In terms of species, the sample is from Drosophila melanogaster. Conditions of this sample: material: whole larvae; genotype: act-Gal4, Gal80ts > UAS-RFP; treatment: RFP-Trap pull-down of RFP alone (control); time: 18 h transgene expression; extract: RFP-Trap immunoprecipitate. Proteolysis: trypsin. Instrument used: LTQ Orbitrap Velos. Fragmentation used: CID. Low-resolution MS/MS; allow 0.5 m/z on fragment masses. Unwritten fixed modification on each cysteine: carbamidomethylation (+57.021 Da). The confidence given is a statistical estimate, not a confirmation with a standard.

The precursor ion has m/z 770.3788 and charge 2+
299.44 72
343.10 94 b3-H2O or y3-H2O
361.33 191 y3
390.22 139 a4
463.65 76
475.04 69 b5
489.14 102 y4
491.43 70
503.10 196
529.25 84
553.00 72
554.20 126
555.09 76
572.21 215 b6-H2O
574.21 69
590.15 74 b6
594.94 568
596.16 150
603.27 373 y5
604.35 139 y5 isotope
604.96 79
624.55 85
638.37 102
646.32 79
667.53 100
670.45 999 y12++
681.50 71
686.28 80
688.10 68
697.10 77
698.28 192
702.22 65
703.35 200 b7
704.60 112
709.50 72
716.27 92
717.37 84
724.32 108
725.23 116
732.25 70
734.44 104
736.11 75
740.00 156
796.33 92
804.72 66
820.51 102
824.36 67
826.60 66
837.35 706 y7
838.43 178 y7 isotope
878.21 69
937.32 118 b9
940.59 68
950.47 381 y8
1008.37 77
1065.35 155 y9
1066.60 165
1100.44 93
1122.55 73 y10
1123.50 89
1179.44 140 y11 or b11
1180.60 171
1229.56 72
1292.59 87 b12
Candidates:
#1 SICGGDIAYNQITK 99%
Modifications: only the fixed ones
Calculated monoisotopic mass: 1538.7399 Da
Matched intensity: 48%
Residues the ladder does not order: S1-I2, C3-G4, A8-Y9, T13-K14